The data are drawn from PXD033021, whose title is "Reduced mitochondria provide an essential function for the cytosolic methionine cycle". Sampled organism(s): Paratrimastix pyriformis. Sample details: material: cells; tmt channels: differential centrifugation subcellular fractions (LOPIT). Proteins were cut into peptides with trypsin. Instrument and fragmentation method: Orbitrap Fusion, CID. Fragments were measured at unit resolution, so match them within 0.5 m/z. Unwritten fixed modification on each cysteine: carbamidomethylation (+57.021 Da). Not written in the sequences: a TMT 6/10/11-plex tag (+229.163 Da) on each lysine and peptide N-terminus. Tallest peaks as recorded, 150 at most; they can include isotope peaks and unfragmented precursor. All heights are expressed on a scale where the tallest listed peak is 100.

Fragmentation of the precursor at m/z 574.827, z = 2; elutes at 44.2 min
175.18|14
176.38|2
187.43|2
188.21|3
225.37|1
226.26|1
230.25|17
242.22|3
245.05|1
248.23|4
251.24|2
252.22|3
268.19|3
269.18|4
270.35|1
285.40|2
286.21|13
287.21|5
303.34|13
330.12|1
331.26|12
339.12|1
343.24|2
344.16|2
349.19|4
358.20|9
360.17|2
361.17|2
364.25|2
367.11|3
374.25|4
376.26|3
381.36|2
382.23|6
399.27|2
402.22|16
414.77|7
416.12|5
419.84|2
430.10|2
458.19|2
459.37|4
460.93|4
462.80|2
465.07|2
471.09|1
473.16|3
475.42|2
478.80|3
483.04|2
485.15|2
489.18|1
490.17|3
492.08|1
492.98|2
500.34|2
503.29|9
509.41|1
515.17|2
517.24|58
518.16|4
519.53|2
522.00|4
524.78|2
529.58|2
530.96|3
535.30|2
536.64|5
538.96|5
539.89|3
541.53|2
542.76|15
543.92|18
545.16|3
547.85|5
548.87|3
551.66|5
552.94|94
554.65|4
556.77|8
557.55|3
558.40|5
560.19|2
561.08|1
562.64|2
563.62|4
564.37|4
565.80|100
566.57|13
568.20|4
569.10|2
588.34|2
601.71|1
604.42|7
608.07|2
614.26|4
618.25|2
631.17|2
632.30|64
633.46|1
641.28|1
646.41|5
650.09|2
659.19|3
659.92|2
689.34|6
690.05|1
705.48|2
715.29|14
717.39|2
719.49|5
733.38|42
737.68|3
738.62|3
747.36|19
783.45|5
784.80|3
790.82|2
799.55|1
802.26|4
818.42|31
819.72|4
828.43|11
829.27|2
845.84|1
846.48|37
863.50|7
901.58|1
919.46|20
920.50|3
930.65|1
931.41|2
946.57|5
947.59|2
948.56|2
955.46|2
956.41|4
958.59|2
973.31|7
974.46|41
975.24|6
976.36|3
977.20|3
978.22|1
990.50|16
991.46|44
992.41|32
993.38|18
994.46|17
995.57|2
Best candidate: TATETLQR - 99%
PTMs: only the fixed ones; Bond coverage: 7 of 7; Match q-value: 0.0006; Protein: Uncharacterized protein (PAPYR_5296, A0ABQ8UHS0); Protein positions: 1058-1065; Protein's organism: Paratrimastix pyriformis; Order not fixed by the main ion series: none
Explained peaks: 175.18 = y1 | 286.21 = y2-NH3 | 303.34 = a1 or y2 | 331.26 = b1 | 402.22 = b2 | 503.29 = b3 | 517.24 = y4 | 518.16 = y4 M+1 | 565.80 = p-H2O²⁺ | 632.30 = b4 | 633.46 = b4 M+1 | 646.41 = y5 | 715.29 = b5-H2O | 733.38 = b5 | 747.36 = y6 | 818.42 = y7 | 828.43 = b6-H2O | 829.27 = b6-H2O M+1 | 846.48 = b6 | 974.46 = b7